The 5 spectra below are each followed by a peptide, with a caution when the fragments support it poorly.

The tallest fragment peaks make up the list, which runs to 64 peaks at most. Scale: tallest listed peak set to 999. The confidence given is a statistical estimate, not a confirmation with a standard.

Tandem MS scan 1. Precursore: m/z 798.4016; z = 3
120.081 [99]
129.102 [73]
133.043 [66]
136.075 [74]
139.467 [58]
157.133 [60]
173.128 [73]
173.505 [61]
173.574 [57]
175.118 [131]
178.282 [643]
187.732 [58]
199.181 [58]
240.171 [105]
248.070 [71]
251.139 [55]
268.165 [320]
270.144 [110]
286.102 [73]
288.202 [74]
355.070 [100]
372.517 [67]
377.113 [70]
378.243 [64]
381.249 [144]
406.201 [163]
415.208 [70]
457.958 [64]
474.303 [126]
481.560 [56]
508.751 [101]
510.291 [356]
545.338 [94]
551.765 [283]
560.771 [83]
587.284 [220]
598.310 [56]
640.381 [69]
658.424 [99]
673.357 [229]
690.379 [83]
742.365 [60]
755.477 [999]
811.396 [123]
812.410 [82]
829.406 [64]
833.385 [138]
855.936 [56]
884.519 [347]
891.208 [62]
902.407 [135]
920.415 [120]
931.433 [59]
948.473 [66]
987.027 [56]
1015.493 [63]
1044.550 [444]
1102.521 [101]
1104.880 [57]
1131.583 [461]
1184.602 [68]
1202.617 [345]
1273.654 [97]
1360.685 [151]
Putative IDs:
1) [Delta:H(2)C(2)]-LQLEYC[Carbamidomethyl]SLSAASC[Carbamidomethyl]EPLASVLR - 0.85
2) none of these - 0.15
Share of listed intensity explained: 61%
Bonds covered: 18 of 20
Organism: Homo sapiens
Fragment ions: y1 = 175.118, y2 = 288.202, y4 = 474.303, y5 = 545.338, y6 = 658.424, y7 = 755.477, y7(2+) = 378.243, y8 = 884.519, y9 = 1044.550, y10 = 1131.583, y11 = 1202.617, y12 = 1273.654, y13 = 1360.685, b2 = 268.165, b3 = 381.249, b4 = 510.291, b5 = 673.357, b6 = 833.385, b7 = 920.415, y11-18 = 1184.602, b2-17 = 251.139, b7-18 = 902.407, b8-18 = 1015.493, b9-18 = 1102.521, a2 = 240.171, int C[Carbamidomethyl]S = 248.070, int SC[Carbamidomethyl]E = 377.113, imm(C(cam)) = 133.043, imm(Y) = 136.075

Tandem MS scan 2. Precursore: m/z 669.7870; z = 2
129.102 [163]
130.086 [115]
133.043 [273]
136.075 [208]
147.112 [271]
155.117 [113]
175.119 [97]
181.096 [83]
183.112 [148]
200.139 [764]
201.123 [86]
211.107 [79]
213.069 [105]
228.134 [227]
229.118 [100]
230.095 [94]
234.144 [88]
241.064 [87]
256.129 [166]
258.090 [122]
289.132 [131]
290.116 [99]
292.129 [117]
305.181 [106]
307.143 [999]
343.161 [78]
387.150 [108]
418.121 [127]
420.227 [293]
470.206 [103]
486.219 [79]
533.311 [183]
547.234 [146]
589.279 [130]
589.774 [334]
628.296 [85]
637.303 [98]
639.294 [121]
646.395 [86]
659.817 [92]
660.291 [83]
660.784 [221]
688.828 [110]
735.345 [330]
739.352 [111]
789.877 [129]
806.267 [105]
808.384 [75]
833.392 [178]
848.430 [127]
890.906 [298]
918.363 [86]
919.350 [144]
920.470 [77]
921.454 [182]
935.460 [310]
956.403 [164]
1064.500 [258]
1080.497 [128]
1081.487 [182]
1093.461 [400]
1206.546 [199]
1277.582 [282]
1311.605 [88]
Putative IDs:
1) C[Carbamidomethyl]PC[Carbamidomethyl]N[Deamidated]C[Carbamidomethyl]LLIC[Carbamidomethyl]K - 0.95
Molecular formula: C53H91N15O17S4
Share of listed intensity explained: 37%
Bonds covered: 8 of 9
Fragment ions: y1 = 147.112, y2 = 307.143, y3 = 420.227, y4 = 533.311, y5 = 646.395, y7 = 921.454, y8 = 1081.487, y9(2+) = 589.774, b2 = 258.090, b3 = 418.121, b6 = 806.267, b7 = 919.350, y1-18 = 129.102, y1-17 = 130.086, y2-18 = 289.132, y2-17 = 290.116, a1 = 133.043, a2 = 230.095, p-18(2+) = 660.784

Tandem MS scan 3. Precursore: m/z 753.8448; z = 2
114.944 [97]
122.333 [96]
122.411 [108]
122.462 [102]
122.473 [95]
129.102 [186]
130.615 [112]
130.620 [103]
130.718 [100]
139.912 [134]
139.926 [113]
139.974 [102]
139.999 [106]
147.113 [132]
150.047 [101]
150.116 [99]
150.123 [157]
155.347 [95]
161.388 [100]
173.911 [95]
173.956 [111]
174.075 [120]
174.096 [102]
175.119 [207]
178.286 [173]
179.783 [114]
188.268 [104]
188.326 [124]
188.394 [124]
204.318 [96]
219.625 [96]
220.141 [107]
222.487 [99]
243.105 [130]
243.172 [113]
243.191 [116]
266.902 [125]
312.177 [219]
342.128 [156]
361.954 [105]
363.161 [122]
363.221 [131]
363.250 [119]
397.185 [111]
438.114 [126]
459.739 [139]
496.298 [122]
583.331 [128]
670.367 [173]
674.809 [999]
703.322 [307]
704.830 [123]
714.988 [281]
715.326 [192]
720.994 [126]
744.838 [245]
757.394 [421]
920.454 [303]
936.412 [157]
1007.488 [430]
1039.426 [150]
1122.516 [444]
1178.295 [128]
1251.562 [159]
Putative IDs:
1) TGPEDSYSSSAIHR - 0.99
Molecular formula: C62H95N19O25
Share of listed intensity explained: 41%
Bonds covered: 12 of 13
Organism: Homo sapiens
Fragment ions: y1 = 175.119, y2 = 312.177, y4 = 496.298, y5 = 583.331, y6 = 670.367, y7 = 757.394, y8 = 920.454, y9 = 1007.488, y10 = 1122.516, y11 = 1251.562, y12(2+) = 674.809, y13(2+) = 703.322, p-18(2+) = 744.838, int PED = 342.128

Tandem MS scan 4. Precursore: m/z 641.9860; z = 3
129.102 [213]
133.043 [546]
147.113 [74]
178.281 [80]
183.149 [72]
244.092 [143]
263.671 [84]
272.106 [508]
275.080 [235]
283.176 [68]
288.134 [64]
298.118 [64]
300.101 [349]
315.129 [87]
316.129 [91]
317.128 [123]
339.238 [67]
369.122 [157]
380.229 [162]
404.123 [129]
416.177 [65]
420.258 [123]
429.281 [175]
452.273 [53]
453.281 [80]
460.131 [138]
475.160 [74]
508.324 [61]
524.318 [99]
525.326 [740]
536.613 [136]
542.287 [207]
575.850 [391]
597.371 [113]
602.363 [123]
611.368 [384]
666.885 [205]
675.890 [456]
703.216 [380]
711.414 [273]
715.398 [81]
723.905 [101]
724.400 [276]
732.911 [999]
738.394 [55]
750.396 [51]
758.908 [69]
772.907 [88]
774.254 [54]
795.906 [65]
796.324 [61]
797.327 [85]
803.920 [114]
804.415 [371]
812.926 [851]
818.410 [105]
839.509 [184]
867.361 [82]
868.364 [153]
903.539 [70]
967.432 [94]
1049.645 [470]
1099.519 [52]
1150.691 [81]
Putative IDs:
1) C[Pyro-carbamidomethyl]GVC[Carbamidomethyl]NEATPIKNAPPGKK - 0.70
2) none of these - 0.30
Fragment ions: y1 = 147.113, y4 = 429.281, y5(2+) = 263.671, y6 = 597.371, y7 = 711.414, y8 = 839.509, y8(2+) = 420.258, y10 = 1049.645, y10(2+) = 525.326, y11 = 1150.691, y11(2+) = 575.850, y12(2+) = 611.368, y13(2+) = 675.890, y14(2+) = 732.911, y15(2+) = 812.926, y15(3+) = 542.287, b3 = 300.101, b4 = 460.131, b6 = 703.216, b7 = 774.254, y1-18 = 129.102, y12-18(2+) = 602.363, y13-18(2+) = 666.885, y14-18(2+) = 723.905, y14-17(2+) = 724.400, y15-18(2+) = 803.920, y15-17(2+) = 804.415, a3 = 272.106, int NE = 244.092, int C[Carbamidomethyl]N = 275.080, int PGK = 283.176, int NEA = 315.129, int GVC[Carbamidomethyl] = 317.128, int PIK = 339.238, int PPGK = 380.229, int C[Carbamidomethyl]NE = 404.123, int NEAT = 416.177, int PIKN = 453.281, int C[Carbamidomethyl]NEA = 475.160, int PIKNA = 524.318, imm(C(cam)) = 133.043

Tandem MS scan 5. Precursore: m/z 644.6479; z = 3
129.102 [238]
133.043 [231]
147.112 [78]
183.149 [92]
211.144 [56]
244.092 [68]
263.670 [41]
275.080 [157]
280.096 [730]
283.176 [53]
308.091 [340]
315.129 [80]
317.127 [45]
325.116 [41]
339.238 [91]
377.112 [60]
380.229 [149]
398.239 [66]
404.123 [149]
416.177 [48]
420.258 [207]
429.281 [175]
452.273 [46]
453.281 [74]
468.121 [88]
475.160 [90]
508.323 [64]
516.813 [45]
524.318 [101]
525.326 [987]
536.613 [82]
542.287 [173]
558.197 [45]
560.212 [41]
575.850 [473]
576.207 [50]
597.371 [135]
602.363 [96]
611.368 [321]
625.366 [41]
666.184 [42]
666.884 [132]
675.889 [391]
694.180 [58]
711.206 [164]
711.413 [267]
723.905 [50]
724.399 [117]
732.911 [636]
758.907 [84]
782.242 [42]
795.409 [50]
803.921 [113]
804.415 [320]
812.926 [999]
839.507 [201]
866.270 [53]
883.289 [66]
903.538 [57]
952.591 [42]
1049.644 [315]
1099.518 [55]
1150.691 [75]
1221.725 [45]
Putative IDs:
1) C[Trioxidation]GVC[Carbamidomethyl]NEATPIKNAPPGKK - 0.85
2) none of these - 0.15
Molecular formula: C79H134N24O28S2
Share of listed intensity explained: 92%
Bonds covered: 13 of 17
Organism: Homo sapiens
Fragment ions: y1 = 147.112, y4 = 429.281, y5(2+) = 263.670, y6 = 597.371, y7 = 711.413, y8 = 839.507, y8(2+) = 420.258, y9 = 952.591, y10 = 1049.644, y10(2+) = 525.326, y11 = 1150.691, y11(2+) = 575.850, y12 = 1221.725, y12(2+) = 611.368, y13(2+) = 675.889, y14(2+) = 732.911, y15(2+) = 812.926, y15(3+) = 542.287, b3 = 308.091, b4 = 468.121, b6 = 711.206, b7 = 782.242, b8 = 883.289, y1-18 = 129.102, y10-17(2+) = 516.813, y12-18(2+) = 602.363, y13-18(2+) = 666.884, y14-18(2+) = 723.905, y14-17(2+) = 724.399, y15-18(2+) = 803.921, y15-17(2+) = 804.415, b6-17 = 694.180, b8-17 = 866.270, a3 = 280.096, int PI-28 = 183.149, int PI = 211.144, int NE = 244.092, int C[Carbamidomethyl]N = 275.080, int PGK = 283.176, int NEA = 315.129, int GVC[Carbamidomethyl] = 317.127, int PIK = 339.238, int PPGK = 380.229, int C[Carbamidomethyl]NE = 404.123, int NEAT = 416.177, int PIKN = 453.281, int C[Carbamidomethyl]NEA = 475.160, int PIKNA = 524.318, imm(C(cam)) = 133.043

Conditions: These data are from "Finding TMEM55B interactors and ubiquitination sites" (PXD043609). The sample was taken from Homo sapiens. The sample: strain: U2OS; material: cells; genotype: overexpression of TMEM55B-GFP; extract: GFP immunoprecipitation, gel bands. enzyme=trypsin. Fragment spectra were generated by HCD and measured on Orbitrap Fusion Lumos.